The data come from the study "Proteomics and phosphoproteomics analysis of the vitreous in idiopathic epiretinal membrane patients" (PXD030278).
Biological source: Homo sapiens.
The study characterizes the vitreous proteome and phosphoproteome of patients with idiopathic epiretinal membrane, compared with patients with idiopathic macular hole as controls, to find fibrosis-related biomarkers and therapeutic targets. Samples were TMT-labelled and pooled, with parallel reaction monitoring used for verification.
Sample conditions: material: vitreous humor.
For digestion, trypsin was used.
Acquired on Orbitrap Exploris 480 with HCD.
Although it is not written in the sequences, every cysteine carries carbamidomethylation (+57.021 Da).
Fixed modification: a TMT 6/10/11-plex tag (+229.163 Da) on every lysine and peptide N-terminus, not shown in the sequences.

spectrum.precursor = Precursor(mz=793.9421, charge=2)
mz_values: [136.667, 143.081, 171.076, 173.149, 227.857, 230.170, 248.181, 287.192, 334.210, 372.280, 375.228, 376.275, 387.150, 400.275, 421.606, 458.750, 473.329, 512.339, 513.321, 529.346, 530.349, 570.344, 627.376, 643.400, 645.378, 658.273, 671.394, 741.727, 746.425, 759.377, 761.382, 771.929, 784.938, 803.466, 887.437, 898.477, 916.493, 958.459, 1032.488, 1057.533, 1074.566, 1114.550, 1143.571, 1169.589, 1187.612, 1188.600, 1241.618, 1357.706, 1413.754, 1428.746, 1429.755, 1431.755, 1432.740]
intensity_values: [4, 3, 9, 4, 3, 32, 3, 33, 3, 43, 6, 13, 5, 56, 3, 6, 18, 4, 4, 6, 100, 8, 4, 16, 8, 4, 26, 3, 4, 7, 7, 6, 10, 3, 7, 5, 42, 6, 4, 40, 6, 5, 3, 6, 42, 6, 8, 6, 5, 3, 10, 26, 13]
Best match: GLP(+15.99)GTP(+15.99)GTDGPK (prob. 0.75)
Neutral mass: 1585.870 Da
Marked peaks:
internal P(+15.99)G-CO	143.081
internal P(+15.99)G	171.076
whole tag	230.170
b1+	287.192
a2+	372.280
y1+	376.275
internal P(+15.99)GTD	387.150
b2+	400.275
y7++	458.750
y2+	473.329
y3-H2O+	512.339
b3+	513.321
y3+	530.349
b4+	570.344
a5+	643.400
y4+	645.378
b5+	671.394
y5+	746.425
prec-H2O++	784.938
y7-H2O+	898.477
y7+	916.493
b9+	1057.533
y9+	1074.566
b10+	1114.550
y10-H2O+	1169.589
y10+	1187.612